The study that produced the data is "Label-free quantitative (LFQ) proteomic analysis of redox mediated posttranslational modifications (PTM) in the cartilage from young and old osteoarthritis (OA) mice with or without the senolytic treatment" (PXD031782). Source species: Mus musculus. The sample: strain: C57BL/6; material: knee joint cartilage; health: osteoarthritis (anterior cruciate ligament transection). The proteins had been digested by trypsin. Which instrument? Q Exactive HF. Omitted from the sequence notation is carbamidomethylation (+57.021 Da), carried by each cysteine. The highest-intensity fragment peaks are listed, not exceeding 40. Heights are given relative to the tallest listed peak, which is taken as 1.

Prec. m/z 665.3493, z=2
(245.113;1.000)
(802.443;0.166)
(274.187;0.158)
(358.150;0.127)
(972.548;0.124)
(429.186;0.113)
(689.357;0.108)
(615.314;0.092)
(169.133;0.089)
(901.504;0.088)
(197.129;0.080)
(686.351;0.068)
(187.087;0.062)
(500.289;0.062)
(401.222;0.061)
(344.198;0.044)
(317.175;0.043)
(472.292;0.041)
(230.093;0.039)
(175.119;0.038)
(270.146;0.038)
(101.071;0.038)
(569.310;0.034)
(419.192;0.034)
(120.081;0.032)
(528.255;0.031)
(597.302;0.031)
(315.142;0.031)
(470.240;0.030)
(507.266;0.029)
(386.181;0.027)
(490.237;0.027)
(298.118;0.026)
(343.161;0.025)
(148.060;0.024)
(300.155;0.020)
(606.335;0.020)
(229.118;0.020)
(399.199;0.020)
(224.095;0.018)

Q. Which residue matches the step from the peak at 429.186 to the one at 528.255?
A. The observed gap, 99.069, agrees with the residue mass of valine (V), 99.068.

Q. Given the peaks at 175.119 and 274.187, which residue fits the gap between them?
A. Between the peaks lies a gap of 99.068, matching valine (V), for which the residue mass is 99.068.

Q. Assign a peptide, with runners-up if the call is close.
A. (+43.01)-WQAVLAQTDVR
Reliability: 90%
Lower-ranked matches: n/a

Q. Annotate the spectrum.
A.
- 101.071: imm. Q
- 175.119: y1
- 230.093: b1
- 274.187: y2
- 358.150: b2
- 429.186: b3
- 528.255: b4
- 689.357: y6
- 802.443: y7
- 901.504: y8
- 972.548: y9